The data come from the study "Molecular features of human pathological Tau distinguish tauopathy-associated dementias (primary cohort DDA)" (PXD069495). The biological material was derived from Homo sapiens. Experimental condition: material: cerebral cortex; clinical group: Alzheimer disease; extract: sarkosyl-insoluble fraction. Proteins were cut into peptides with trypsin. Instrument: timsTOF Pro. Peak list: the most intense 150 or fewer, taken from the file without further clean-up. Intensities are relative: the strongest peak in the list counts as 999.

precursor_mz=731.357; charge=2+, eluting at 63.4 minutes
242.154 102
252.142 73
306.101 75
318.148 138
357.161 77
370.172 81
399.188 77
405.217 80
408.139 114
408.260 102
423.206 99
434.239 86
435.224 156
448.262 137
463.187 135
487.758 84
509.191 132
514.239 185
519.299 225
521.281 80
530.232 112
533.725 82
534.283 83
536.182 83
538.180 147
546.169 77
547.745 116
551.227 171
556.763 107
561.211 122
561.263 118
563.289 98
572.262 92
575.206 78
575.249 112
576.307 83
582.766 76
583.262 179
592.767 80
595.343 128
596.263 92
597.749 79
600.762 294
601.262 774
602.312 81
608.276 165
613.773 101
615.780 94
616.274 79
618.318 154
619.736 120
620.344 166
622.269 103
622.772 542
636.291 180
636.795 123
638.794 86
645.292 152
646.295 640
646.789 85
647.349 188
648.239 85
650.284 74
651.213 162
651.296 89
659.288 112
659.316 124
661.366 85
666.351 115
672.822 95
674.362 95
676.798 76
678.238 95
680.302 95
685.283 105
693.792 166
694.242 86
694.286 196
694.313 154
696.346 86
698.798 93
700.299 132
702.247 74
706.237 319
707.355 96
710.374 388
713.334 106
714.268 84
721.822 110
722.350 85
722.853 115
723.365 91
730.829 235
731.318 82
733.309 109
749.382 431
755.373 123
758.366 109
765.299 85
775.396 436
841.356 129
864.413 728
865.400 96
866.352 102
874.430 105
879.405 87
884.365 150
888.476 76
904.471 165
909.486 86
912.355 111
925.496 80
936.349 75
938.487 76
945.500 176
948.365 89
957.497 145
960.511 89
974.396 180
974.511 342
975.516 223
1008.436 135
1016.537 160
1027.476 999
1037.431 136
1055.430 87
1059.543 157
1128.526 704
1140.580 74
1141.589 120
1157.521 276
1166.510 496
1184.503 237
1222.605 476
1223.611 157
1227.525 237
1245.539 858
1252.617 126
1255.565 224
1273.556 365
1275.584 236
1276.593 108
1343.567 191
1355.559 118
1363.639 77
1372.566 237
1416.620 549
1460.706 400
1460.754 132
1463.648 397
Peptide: VSFTYDETAGMLK (99%)
Modified residues: none; Molecular formula: C65H100N14O22S; Calculated mass: 1460.6857 Da; Bonds covered: 8 of 12; Source protein: Teneurin-4 (TENM4, Q6N022); Residues: 2030-2042; Organism: Homo sapiens; Precursor neutral mass: 1460.699 Da; Order taken from the database: V1-S2, G10-K13
Identified fragments: 1027.476 is y_9 | 864.413 is y_8 | 1128.526 is y_10 | 749.382 is y_7 | 1184.503 is b_11-H2O | 1275.584 is y_11 | 519.299 is y_5 | 514.239 is y_9²⁺ | 620.344 is y_6 | 435.224 is b_4 | 448.262 is y_4 | 509.191 is int(TYDE) | 722.853 is prec-H2O²⁺ M+1 | 408.139 is int(YDE) | 1276.593 is y_11 M+1 | 672.822 is y_12-H2O²⁺ | 722.350 is prec-H2O²⁺